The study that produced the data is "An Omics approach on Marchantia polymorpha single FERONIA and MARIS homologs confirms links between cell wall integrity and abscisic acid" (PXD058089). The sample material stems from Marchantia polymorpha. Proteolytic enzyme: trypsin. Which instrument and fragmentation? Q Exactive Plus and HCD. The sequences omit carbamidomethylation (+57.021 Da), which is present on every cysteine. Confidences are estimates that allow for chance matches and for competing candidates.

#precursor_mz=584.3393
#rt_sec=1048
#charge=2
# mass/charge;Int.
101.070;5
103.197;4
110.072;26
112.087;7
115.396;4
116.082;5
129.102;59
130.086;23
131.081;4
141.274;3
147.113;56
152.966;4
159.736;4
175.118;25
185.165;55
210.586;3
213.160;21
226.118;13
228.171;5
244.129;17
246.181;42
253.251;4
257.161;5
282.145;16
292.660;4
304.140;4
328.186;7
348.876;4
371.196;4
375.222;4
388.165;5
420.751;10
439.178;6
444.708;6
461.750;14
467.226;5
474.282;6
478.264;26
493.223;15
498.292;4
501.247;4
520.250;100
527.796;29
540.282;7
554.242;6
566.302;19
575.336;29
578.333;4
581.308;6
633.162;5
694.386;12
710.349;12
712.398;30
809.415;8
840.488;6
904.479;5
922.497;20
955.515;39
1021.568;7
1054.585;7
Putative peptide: IVDKHTVEVK
Probability: 99%
Modifications: none
Matched intensity: 62%
Bond coverage: 9 of 9
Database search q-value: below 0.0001
Measured neutral mass: 1166.664 Da
Ion assignments:
- 147.113: y1
- 246.181: y2
- 375.222: y3
- 575.336: y5
- 712.398: y6
- 840.488: y7
- 420.751: y7²⁺
- 955.515: y8
- 478.264: y8²⁺
- 1054.585: y9
- 527.796: y9²⁺
- 213.160: b2
- 328.186: b3
- 694.386: b6
- 922.497: b8
- 461.750: b8²⁺
- 1021.568: b9
- 129.102: y1-H2O
- 130.086: y1-NH3
- 228.171: y2-H2O
- 904.479: b8-H2O
- 185.165: a2
- 244.129: DK internal
- 467.226: HTVE internal
- 110.072: imm. H